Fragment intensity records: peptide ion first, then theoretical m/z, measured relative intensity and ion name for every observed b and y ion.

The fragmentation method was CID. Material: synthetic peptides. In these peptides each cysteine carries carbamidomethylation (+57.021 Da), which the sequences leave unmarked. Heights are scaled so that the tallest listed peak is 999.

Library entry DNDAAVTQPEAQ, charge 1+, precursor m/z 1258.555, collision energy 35
416.141 | 10 b4;
444.209 | 549 y4;
487.178 | 80 b5;
572.267 | 210 y5;
586.247 | 220 b6;
673.315 | 440 y6;
687.294 | 170 b7;
772.384 | 170 y7;
815.353 | 999 b8;
843.421 | 130 y8;
912.406 | 10 b9;
914.458 | 30 y9;
1029.485 | 40 y10;
1041.448 | 190 b10;
1112.485 | 789 b11;
1143.528 | 30 y11

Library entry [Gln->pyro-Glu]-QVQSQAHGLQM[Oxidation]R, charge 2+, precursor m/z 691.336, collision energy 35
211.108 | 20 b2;
322.154 | 70 y2;
339.166 | 450 b3;
379.192 | 50 y6^2;
381.680 | 10 b7^2;
410.191 | 10 b8^2;
414.711 | 50 y7^2;
426.198 | 180 b4;
450.213 | 190 y3;
478.740 | 20 y8^2;
522.256 | 270 y9^2;
554.257 | 150 b5;
563.297 | 110 y4;
586.285 | 60 y10^2;
604.280 | 20 b11^2;
620.318 | 999 y5;
625.294 | 529 b6;
635.820 | 10 y11^2;
757.377 | 829 y6;
762.353 | 709 b7;
819.374 | 160 b8;
828.414 | 709 y7;
932.458 | 300 b9;
956.473 | 90 y8;
1043.505 | 100 y9;
1060.517 | 190 b10;
1207.552 | 80 b11

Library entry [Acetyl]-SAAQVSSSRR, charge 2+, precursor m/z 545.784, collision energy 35
175.119 | 370 y1;
201.087 | 370 b2;
272.124 | 999 b3;
296.662 | 80 y5^2;
331.220 | 40 y2;
346.196 | 130 y6^2;
400.183 | 410 b4;
410.225 | 190 y7^2;
418.252 | 120 y3;
445.744 | 290 y8^2;
481.262 | 330 y9^2;
499.251 | 390 b5;
505.284 | 140 y4;
586.283 | 70 b6;
592.316 | 380 y5;
673.315 | 40 b7;
691.385 | 200 y6;
760.347 | 40 b8;
819.443 | 70 y7;
890.480 | 40 y8;
916.448 | 689 b9

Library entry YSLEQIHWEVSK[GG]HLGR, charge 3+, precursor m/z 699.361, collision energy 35
232.140 | 40 y2;
241.645 | 20 y4^2;
251.103 | 60 b2;
345.224 | 100 y3;
364.187 | 20 b3;
406.230 | 80 y6^2;
436.219 | 10 b7^2;
455.764 | 210 y7^2;
482.283 | 190 y4;
493.229 | 40 b4;
520.286 | 70 y8^2;
529.259 | 60 b8^2;
593.780 | 70 b9^2;
613.325 | 300 y9^2;
621.288 | 100 b5;
643.314 | 150 b10^2;
681.855 | 999 y10^2;
686.830 | 400 b11^2;
724.421 | 50 y5;
734.372 | 50 b6;
738.397 | 350 y11^2;
802.426 | 549 y12^2;
807.899 | 60 b12^2;
811.453 | 130 y6;
866.948 | 460 y13^2;
871.431 | 140 b7;
876.429 | 90 b13^2;
910.522 | 120 y7;
923.490 | 619 y14^2;
932.971 | 220 b14^2;
961.481 | 60 b15^2;
967.006 | 420 y15^2;
1039.564 | 60 y8;
1057.510 | 40 b8;
1186.553 | 50 b9;
1225.644 | 50 y9;
1285.621 | 30 b10;
1362.703 | 20 y10